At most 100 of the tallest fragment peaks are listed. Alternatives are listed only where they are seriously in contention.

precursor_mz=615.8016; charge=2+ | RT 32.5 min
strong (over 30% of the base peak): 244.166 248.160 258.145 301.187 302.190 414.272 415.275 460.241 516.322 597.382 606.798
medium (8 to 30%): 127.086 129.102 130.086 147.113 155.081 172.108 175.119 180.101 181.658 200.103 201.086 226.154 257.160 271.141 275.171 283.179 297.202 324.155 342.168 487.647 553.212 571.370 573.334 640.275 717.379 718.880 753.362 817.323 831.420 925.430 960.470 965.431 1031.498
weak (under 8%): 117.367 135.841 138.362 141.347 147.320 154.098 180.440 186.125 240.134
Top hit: QAAENGSLPDTK
Confidence: secure
Modified residues: none | Chemical formula: C50H83N15O21 | Intensity explained: 33% | Bond coverage: 8 of 11 | From protein: Possible 4-carboxymuconolactone decarboxylase (CMD) (Rv0771, I6Y4S7) | Residues: 118-129 | Species: Mycobacterium tuberculosis | Residues whose order the peaks leave open: Q1-A2, G6-S7, P9-D10
Explained peaks: y4 460.241, y2 248.160, precursor-H2O++ 606.798, int. GSL 258.145, y1-H2O 129.102, y8 831.420, y7 717.379, y1 147.113, y10 1031.498, b8-H2O 753.362, a2 172.108, b7-H2O 640.275, b2 200.103, y1-NH3 130.086, y5 573.334, b10-H2O 965.431, y9 960.470, b3 271.141, int. GSL-H2O 240.134

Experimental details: The sample was taken from Mycobacterium tuberculosis H37Rv. Proteins were proteolysed with trypsin. Acquisition instrument: Orbitrap Eclipse.